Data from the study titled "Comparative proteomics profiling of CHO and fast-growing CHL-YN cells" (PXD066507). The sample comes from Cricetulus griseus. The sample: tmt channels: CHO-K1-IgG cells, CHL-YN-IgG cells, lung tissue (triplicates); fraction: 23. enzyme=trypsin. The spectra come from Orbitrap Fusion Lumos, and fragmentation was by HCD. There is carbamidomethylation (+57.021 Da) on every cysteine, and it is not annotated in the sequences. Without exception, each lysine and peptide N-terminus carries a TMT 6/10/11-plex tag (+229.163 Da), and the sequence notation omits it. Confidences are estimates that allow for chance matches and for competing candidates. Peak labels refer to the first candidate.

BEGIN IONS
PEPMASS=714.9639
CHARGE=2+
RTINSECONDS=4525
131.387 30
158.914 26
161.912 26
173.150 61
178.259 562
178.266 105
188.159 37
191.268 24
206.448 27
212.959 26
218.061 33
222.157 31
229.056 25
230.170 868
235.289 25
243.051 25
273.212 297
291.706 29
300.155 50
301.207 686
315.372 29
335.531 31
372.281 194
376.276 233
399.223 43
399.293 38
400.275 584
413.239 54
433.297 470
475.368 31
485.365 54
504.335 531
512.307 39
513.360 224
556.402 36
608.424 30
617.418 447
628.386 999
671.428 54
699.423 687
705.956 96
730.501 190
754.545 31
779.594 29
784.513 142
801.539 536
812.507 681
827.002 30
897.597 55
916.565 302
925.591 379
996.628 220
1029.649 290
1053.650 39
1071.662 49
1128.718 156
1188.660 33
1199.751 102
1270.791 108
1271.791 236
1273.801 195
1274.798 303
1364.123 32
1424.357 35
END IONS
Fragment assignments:
230.170	cleaved tag
273.212	a1
300.155	internal LDA
301.207	b1
372.281	a2
376.276	y1
399.223	internal VLDA
400.275	b2
413.239	internal LDAL
433.297	y2
485.365	a3
504.335	y3
513.360	b3
617.418	y4
628.386	b4
671.428	a5
699.423	b5
705.956	p-H2O++
730.501	y5
784.513	y6-NH3
801.539	y6
812.507	b6
897.597	a7
916.565	y7
925.591	b7
996.628	b8
1029.649	y8
1053.650	b9
1128.718	y9
Best hit: AVLDALLAGK - confident, 99%
Mods: only the fixed ones
Mass error: +1.0 ppm
Backbone bonds with an ion: 9 of 9
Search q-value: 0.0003